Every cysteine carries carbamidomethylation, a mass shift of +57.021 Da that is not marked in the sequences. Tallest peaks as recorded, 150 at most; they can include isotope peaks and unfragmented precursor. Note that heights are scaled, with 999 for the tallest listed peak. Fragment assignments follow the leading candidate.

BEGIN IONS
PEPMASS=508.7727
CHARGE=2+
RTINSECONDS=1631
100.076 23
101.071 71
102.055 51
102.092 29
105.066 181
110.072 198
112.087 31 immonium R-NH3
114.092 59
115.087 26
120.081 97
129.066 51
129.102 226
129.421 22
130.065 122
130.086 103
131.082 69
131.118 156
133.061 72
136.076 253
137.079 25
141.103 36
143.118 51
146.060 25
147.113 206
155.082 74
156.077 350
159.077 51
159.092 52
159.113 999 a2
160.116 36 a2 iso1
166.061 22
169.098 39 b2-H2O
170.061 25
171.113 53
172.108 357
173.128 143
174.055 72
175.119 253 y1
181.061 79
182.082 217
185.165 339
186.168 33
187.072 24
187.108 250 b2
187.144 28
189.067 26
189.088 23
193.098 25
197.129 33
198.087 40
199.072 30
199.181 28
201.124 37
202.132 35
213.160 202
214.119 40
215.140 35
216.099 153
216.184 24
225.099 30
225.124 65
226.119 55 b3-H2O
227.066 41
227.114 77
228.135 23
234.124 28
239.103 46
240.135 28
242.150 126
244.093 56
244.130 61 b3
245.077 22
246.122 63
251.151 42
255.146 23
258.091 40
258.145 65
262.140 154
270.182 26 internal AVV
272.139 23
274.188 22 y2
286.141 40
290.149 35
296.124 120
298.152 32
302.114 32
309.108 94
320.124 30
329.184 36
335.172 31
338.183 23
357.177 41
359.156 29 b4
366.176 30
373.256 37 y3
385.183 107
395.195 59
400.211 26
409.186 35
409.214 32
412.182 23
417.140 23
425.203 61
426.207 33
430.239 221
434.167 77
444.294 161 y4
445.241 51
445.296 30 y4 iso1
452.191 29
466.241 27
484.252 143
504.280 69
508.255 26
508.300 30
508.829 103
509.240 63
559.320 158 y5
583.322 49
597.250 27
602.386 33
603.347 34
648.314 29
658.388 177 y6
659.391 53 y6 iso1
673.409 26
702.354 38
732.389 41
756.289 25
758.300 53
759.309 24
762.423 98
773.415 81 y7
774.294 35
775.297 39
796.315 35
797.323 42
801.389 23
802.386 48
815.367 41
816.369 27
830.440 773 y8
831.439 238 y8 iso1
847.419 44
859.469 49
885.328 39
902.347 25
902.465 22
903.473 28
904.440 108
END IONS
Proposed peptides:
- SVGDVDAVVR, probability 99%
PTMs: none | Formula: C42H73N13O16 | Monoisotopic mass: 1015.5298 Da | Precursor mass error: +1.0 ppm | Matched intensity: 29% | Measured neutral mass: 1015.531 Da
Looks chimeric with: LGDEVTLDR/2 at m/z 509.27, with b2 171.113, b3 286.141, y4 504.280, y5 603.347, y6 732.389, y7 847.419, y8 904.440

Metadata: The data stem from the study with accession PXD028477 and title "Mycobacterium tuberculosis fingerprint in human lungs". The study covers Homo sapiens and Mycobacterium tuberculosis H37Rv. Sample conditions: material: exhaled breath condensate; extract: total protein, trypsin digest. Protein cleavage by trypsin. The spectra were recorded on Q Exactive HF-X.